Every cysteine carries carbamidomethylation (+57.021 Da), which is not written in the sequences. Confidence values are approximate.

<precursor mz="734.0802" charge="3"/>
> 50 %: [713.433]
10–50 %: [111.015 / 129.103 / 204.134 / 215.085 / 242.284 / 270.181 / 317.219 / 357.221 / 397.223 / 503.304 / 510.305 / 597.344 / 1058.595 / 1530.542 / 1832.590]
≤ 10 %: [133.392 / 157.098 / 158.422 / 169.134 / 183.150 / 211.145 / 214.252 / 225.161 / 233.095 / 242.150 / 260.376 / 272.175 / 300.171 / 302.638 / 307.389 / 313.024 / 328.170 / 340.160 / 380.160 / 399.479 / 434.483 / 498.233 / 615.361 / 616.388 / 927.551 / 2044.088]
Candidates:
#1 GVLMTLLQQSAMTLPLWIGK - 0.99
PTMs: none
Chemical formula: C101H170N24O26S2
Calculated monoisotopic mass: 2199.2160 Da
Share of listed intensity explained: 68%
Protein: SAGA-associated factor 29 (SGF29, Q96ES7)
Organism: Homo sapiens
Measured neutral mass: 2199.219 Da
Stretches of unproven order: G1-V2, M4-L6, L7-A11, T13-L14, G19-K20
Fragment assignments: 204.134 -> y2, 317.219 -> y3, 503.304 -> y4, 616.388 -> y5, 713.433 -> y6, 357.221 -> y6++, 927.551 -> y8, 1058.595 -> y9, 157.098 -> b2, 270.181 -> b3, 615.361 -> b6, 597.344 -> b6-H2O, 129.103 -> a2, 183.150 -> int(LP-CO), 211.145 -> int(LP), 215.085 -> int(MT-H2O), 233.095 -> int(MT), 242.150 -> int(LQ), 272.175 -> int(LW-CO), 300.171 -> int(LW), 397.223 -> int(PLW), 510.305 -> int(LPLW)

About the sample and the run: The sample was prepared from Homo sapiens. Proteolytic enzyme: trypsin. Fragmentation | HCD.